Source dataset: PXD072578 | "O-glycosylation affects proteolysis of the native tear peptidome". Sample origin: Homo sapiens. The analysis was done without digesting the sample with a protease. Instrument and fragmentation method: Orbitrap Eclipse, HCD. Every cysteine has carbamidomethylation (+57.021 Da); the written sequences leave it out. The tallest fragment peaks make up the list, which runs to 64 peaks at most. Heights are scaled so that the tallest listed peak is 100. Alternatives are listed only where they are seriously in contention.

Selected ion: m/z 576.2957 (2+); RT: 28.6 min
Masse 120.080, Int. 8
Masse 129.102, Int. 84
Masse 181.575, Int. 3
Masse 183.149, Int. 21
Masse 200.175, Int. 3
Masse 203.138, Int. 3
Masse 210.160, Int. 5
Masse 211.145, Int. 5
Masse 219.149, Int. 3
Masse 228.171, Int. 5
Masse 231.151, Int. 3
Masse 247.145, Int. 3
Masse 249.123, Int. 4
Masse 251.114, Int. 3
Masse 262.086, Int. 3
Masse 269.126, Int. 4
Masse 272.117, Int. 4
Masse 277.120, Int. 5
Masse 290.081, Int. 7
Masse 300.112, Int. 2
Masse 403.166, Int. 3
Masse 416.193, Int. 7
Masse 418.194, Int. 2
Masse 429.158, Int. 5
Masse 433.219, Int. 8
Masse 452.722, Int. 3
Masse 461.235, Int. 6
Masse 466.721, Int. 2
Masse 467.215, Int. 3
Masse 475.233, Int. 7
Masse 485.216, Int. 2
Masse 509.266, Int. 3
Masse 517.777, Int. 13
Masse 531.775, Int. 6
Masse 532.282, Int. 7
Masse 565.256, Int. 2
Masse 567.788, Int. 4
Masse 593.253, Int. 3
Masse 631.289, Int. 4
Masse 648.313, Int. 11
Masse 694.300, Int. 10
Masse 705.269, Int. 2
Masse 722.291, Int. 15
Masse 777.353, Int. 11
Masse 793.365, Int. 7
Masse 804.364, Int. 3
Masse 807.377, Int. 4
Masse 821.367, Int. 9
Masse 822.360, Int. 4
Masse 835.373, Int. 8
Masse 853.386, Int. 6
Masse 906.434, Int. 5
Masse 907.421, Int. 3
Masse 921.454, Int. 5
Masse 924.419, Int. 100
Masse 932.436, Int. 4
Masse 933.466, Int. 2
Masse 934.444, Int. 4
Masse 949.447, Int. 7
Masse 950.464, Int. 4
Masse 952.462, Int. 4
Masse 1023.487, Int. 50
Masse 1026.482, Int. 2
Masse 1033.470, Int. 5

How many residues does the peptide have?
Peptide length = 9 residues.

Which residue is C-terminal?
A, alanine.

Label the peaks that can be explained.
ion	m/z
y2 +LA	203.138
y5 +RCE	648.313
y6 +E	777.353
y7 +F	924.419
y8 +V	1023.487
b2 +KV	228.171
b7	949.447
b7^2	475.233
b8^2 +L	531.775
y5-NH3	631.289
b2-H2O	210.160
b2-NH3	211.145
b7-NH3	932.436
b7-NH3^2	466.721
a2	200.175
a7	921.454
precursor-NH3^2	567.788
internal VF-CO	219.149
internal VF	247.145
internal CE-CO	262.086
internal CE	290.081
internal CEL	403.166
internal FER	433.219
internal VFER	532.282
Imm-F	120.080

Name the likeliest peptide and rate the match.
KVFERCELA (0.99)

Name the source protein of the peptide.
Lysozyme C (LYZ, P61626), residues 19 to 27.

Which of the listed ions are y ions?
y2, y5, y6, y7 and y8.

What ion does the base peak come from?
m/z 924.419: y7, the last 7 residues (FERCELA), charge 1+.

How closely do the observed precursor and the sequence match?
The computed m/z is 576.2975; the error is therefore -3.2 ppm.